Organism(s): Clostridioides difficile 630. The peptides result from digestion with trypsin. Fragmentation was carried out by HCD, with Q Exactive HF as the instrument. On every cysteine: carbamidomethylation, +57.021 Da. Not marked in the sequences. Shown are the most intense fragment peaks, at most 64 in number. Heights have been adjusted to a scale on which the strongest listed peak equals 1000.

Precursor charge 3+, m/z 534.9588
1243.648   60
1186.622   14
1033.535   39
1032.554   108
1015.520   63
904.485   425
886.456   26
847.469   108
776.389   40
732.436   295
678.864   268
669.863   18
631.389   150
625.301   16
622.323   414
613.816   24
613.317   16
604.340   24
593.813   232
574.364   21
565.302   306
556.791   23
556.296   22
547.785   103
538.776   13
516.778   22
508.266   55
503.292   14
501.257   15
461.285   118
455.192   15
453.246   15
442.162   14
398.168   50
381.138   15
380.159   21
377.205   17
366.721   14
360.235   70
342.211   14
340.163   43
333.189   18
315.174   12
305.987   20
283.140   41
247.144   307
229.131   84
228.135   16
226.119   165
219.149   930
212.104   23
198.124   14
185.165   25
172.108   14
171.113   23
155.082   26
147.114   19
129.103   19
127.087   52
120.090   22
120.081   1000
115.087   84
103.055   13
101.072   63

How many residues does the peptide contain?
The peptide is 16 residues long.

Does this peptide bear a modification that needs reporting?
None.

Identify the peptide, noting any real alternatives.
FVIGGPQGDTGLTGRK [high]

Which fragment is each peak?
immonium Q	101.072
immonium F	120.081
internal GP-CO	127.087
y1-H2O	129.103
y1	147.114
internal GP	155.082
internal IG	171.113
y3-NH3 2+	172.108
internal PQ-CO	198.124
internal GGP	212.104
a2	219.149
internal PQ	226.119
internal IGG	228.135
b2-H2O	229.131
b2	247.144
internal GPQ	283.140
internal GGPQ	340.163
b3	360.235
y7 2+	366.721
internal PQGD	398.168
y4	461.285
y10-NH3 2+	508.266
y10 2+	516.778
y11-H2O 2+	556.296
y11-NH3 2+	556.791
y11 2+	565.302
y5	574.364
y12 2+	593.813
y13-H2O 2+	613.317
y13-NH3 2+	613.816
y13 2+	622.323
y6	631.389
y14-H2O 2+	669.863
y14 2+	678.864
y7	732.436
y8	847.469
y9	904.485
y10-NH3	1015.520
y10	1032.554
y12	1186.622
b13	1243.648

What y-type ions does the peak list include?
y1, y4, y5, y6, y7, y8, y9, y10, y11, y12, y13 and y14.

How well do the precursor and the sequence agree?
With a calculated m/z of 534.9581, the error comes to +1.3 ppm.